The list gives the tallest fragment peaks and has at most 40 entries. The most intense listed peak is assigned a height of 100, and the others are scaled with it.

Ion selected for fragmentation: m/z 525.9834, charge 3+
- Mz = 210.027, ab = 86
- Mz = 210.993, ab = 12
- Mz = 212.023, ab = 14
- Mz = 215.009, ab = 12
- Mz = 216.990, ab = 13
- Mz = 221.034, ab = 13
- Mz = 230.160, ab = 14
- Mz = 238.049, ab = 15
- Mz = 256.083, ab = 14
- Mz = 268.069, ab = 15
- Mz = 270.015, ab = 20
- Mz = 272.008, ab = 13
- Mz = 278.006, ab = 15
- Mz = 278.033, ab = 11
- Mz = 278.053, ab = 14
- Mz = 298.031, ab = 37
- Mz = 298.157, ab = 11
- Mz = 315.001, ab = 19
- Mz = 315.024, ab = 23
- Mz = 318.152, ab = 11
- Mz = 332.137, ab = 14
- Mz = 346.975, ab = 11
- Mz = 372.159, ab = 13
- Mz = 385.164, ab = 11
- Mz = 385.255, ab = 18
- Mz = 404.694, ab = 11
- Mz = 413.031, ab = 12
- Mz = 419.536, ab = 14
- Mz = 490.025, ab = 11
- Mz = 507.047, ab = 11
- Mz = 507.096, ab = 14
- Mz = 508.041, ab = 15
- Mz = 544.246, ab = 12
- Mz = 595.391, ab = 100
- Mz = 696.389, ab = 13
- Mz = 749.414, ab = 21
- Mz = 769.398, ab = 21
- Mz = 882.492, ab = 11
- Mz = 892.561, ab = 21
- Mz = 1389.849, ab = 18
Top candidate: SVWKGPNIVPLPIR [90%]
Formula: C75H122N20O17
Mass error: -0.8 ppm
Explained intensity: 18%
Bonds covered: 3 of 13
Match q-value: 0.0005
Peaks accounted for:
- Mz = 210.027, ab = 86, ann = ?
- Mz = 210.993, ab = 12, ann = ?
- Mz = 212.023, ab = 14, ann = ?
- Mz = 215.009, ab = 12, ann = ?
- Mz = 216.990, ab = 13, ann = ?
- Mz = 221.034, ab = 13, ann = ?
- Mz = 230.160, ab = 14, ann = ?
- Mz = 238.049, ab = 15, ann = ?
- Mz = 256.083, ab = 14, ann = ?
- Mz = 268.069, ab = 15, ann = ?
- Mz = 270.015, ab = 20, ann = ?
- Mz = 272.008, ab = 13, ann = ?
- Mz = 278.006, ab = 15, ann = ?
- Mz = 278.033, ab = 11, ann = ?
- Mz = 278.053, ab = 14, ann = ?
- Mz = 298.031, ab = 37, ann = ?
- Mz = 298.157, ab = 11, ann = ?
- Mz = 315.001, ab = 19, ann = ?
- Mz = 315.024, ab = 23, ann = ?
- Mz = 318.152, ab = 11, ann = ?
- Mz = 332.137, ab = 14, ann = ?
- Mz = 346.975, ab = 11, ann = ?
- Mz = 372.159, ab = 13, ann = ?
- Mz = 385.164, ab = 11, ann = ?
- Mz = 385.255, ab = 18, ann = y(3)+
- Mz = 404.694, ab = 11, ann = ?
- Mz = 413.031, ab = 12, ann = ?
- Mz = 419.536, ab = 14, ann = ?
- Mz = 490.025, ab = 11, ann = ?
- Mz = 507.047, ab = 11, ann = ?
- Mz = 507.096, ab = 14, ann = ?
- Mz = 508.041, ab = 15, ann = ?
- Mz = 544.246, ab = 12, ann = ?
- Mz = 595.391, ab = 100, ann = y(5)+
- Mz = 696.389, ab = 13, ann = ?
- Mz = 749.414, ab = 21, ann = ?
- Mz = 769.398, ab = 21, ann = b(7)+
- Mz = 882.492, ab = 11, ann = ?
- Mz = 892.561, ab = 21, ann = ?
- Mz = 1389.849, ab = 18, ann = ?

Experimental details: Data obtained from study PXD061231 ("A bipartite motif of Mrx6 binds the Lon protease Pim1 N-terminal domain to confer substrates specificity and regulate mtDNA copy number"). The sample is from Saccharomyces cerevisiae. Protein digestion was performed with trypsin. Spectrometer: impact II. Multiply charged fragments may be listed at their singly charged m/z, since the data were charge-deconvoluted.